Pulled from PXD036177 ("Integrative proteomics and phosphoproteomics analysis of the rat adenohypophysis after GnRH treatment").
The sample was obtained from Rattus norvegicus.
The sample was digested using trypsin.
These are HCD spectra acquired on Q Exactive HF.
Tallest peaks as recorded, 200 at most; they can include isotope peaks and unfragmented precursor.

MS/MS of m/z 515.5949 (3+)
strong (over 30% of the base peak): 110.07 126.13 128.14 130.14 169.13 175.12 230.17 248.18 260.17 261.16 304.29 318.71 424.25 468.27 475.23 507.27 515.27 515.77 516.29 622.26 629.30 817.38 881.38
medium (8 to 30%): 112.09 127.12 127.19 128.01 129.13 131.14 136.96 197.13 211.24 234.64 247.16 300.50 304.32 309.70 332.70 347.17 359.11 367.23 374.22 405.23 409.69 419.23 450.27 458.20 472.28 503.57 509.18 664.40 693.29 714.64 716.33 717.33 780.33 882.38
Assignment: (+229.16)-HTPVTSAM(+15.99)QGDR
Confidence: secure, 99%
PTMs: a TMT 6/10/11-plex tag on the N-terminus and oxidation on M8; Elemental formula: C60[13C]4H106N19[15N]O22S; Precursor error: +0.8 ppm; Explained intensity: 51%; Bond coverage: 9 of 11; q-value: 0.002; Taxon: Rattus norvegicus; Observed mass: 1543.763 Da; Specificity: one end was not made by the enzyme; Residues the ladder does not order: P3-V4, G10-D11
Explained peaks:
| m/z | ion |
|---|---|
| 110.07 | imm. H |
| 112.09 | imm. R-NH3 |
| 126.13 | tag reporter |
| 127.12 | tag reporter |
| 128.14 | tag reporter |
| 129.13 | tag reporter |
| 130.14 | tag reporter |
| 131.14 | tag reporter |
| 175.12 | y1 |
| 230.17 | tag ion |
| 234.64 | b2++ |
| 332.70 | b4++ |
| 347.17 | y3 |
| 367.23 | b1 |
| 374.22 | b5-H2O++ |
| 450.27 | b2-H2O |
| 458.20 | y4-NH3 |
| 468.27 | b2 |
| 475.23 | y4 |
| 622.26 | y5 |
| 629.30 | y6-CH4SO |
| 664.40 | b4 |
| 693.29 | y6 |
| 780.33 | y7 |
| 817.38 | y8-CH4SO |
| 881.38 | y8 |
| 882.38 | y8 isotope |